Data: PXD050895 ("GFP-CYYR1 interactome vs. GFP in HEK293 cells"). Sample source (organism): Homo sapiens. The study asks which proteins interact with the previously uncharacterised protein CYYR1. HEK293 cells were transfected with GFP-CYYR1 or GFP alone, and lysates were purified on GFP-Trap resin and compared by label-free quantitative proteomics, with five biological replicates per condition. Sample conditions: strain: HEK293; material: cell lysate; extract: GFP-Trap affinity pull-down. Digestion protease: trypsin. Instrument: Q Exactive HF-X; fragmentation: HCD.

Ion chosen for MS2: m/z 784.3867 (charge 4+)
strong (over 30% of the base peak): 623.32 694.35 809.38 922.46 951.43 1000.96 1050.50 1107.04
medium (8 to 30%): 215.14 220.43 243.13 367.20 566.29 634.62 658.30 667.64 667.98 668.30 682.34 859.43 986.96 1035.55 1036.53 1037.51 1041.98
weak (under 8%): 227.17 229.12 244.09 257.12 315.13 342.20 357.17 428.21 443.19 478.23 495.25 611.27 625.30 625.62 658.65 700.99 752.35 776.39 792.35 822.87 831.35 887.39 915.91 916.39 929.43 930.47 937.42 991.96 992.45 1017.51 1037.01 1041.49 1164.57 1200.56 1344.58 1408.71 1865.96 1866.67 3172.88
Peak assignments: {"1050.50": "b20++", "1000.96": "b19++", "809.38": "y8+", "922.46": "y9+", "623.32": "y6+", "951.43": "b18++", "694.35": "y7+", "1107.04": "b21++", "1035.55": "y10+", "367.20": "y3+", "667.98": "b19+++ M+1", "634.62": "b18+++", "243.13": "b2+", "667.64": "b19+++", "566.29": "y5+", "215.14": "a2+", "1041.98": "b20-NH3++", "229.12": "internal-DL", "495.25": "y4+", "887.39": "b16++", "792.35": "y8-NH3+", "227.17": "internal-IL", "357.17": "b3+", "822.87": "b15++", "257.12": "internal-GAQ", "478.23": "y4-NH3+", "1041.49": "b20-H2O++", "752.35": "b8-H2O+", "992.45": "b19-NH3++", "428.21": "b4+", "244.09": "internal-EN", "915.91": "b17++", "315.13": "internal-ENA", "991.96": "b19-H2O++"}
Rank 1: LENAGGDLKDGHHHYEGAVVILDAGAQYGK
Confidence in the match: confident
Modifications: none; Chemical formula: C137H208N40O45; Mass error: -1.3 ppm; Protein match: GMP synthase [glutamine-hydrolyzing] (GMPS, P49915); Observed mass: 3133.518 Da